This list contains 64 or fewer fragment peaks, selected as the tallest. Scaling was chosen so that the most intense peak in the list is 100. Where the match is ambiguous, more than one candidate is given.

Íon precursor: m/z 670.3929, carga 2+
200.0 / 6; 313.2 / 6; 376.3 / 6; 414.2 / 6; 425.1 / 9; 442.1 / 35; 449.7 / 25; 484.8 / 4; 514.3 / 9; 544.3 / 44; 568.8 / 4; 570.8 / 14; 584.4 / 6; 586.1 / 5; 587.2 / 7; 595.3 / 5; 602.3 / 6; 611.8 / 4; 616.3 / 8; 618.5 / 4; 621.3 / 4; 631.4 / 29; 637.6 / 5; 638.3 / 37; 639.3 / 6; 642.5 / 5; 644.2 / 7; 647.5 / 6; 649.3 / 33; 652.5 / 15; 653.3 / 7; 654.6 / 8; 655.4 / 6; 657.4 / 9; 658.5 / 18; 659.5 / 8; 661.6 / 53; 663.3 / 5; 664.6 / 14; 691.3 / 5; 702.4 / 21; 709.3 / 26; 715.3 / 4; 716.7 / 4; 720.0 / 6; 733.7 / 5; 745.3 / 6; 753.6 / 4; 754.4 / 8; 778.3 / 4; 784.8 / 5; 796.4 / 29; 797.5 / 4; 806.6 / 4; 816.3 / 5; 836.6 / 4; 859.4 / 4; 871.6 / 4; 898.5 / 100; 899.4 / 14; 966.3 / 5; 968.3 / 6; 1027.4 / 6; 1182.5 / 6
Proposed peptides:
1) AQLEPVASPAK(tmt) (0.99)
PTMs: a TMT 6/10/11-plex tag on K11
Calculated mass: 1338.7710 Da
Matched intensity: 64%
Bonds covered: 7 of 10
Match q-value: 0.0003
Neutral mass: 1338.771 Da
Order not shown by the fragments: A1-Q2, P5-V6, P9-A10
Fragment annotation: 898.5 is y7+, 661.6 is prec-H2O++, 544.3 is y3+, 638.3 is b6+, 442.1 is b4+, 631.4 is y4+, 796.4 is b8+, 709.3 is b7+, 449.7 is y7++, 702.4 is y5+, 570.8 is y9++, 899.4 is y7+ isotope, 425.1 is b4-NH3+, 514.3 is y8++, 313.2 is b3+, 1027.4 is y8+, 376.3 is y1+, 639.3 is b6+ isotope, 414.2 is a4+, 200.0 is b2+, 691.3 is b7-H2O+, 797.5 is b8+ isotope, 621.3 is b6-NH3+, 778.3 is b8-H2O+

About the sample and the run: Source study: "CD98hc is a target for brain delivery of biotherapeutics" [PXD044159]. The sample derives from Homo sapiens. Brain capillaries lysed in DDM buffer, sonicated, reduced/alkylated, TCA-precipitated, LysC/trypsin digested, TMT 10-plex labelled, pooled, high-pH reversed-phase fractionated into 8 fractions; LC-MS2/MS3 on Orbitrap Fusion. The digest was prepared with trypsin. The mass spectrometer used was Orbitrap Fusion, with CID as the fragmentation method. Low-resolution MS/MS; allow 0.5 m/z on fragment masses.